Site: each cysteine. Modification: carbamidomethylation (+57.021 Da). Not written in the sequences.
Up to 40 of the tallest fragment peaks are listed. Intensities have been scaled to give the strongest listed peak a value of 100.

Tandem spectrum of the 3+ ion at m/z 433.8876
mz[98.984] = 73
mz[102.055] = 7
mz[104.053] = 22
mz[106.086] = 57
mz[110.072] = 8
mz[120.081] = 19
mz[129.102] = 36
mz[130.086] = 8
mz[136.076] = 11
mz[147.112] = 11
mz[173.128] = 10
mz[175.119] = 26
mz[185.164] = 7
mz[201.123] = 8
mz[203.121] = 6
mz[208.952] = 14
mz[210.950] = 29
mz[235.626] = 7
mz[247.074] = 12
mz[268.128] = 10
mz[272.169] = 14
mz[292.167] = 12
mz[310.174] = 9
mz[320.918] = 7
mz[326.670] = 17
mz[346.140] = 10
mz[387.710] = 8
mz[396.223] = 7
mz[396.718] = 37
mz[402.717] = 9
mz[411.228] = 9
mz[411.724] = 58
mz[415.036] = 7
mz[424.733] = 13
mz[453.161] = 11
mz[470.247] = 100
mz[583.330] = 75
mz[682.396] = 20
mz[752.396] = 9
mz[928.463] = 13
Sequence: NGTVDMVIGTHR - 0.90
Matched intensity: 35% | From protein: Transcription-repair-coupling factor (mfd, A0ABN3ZH94) | Taxon: Bacillus atrophaeus | Precursor neutral mass: 1298.641 Da | Stretches of unproven order: N1-V4, D5-M6, G9-H11
Annotation:
mz[98.984] = 73 (?)
mz[102.055] = 7 (?)
mz[104.053] = 22 (imm. M)
mz[106.086] = 57 (?)
mz[110.072] = 8 (imm. H)
mz[120.081] = 19 (?)
mz[129.102] = 36 (?)
mz[130.086] = 8 (?)
mz[136.076] = 11 (?)
mz[147.112] = 11 (?)
mz[173.128] = 10 (?)
mz[175.119] = 26 (y1)
mz[185.164] = 7 (?)
mz[201.123] = 8 (?)
mz[203.121] = 6 (?)
mz[208.952] = 14 (?)
mz[210.950] = 29 (?)
mz[235.626] = 7 (y4²⁺)
mz[247.074] = 12 (?)
mz[268.128] = 10 (?)
mz[272.169] = 14 (?)
mz[292.167] = 12 (y5²⁺)
mz[310.174] = 9 (?)
mz[320.918] = 7 (?)
mz[326.670] = 17 (?)
mz[346.140] = 10 (int. VDM)
mz[387.710] = 8 (?)
mz[396.223] = 7 (?)
mz[396.718] = 37 (?)
mz[402.717] = 9 (?)
mz[411.228] = 9 (?)
mz[411.724] = 58 (?)
mz[415.036] = 7 (?)
mz[424.733] = 13 (?)
mz[453.161] = 11 (?)
mz[470.247] = 100 (y4)
mz[583.330] = 75 (y5)
mz[682.396] = 20 (y6)
mz[752.396] = 9 (?)
mz[928.463] = 13 (y8)

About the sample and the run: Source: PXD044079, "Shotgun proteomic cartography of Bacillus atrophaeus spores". The analysed material came from Bacillus atrophaeus ATCC 9372. Recorded for this sample: strain: ATCC 9372; material: spores; extract: SDS-PAGE single band, trypsin digest. The peptides result from digestion with trypsin. Acquisition instrument: Q Exactive HF.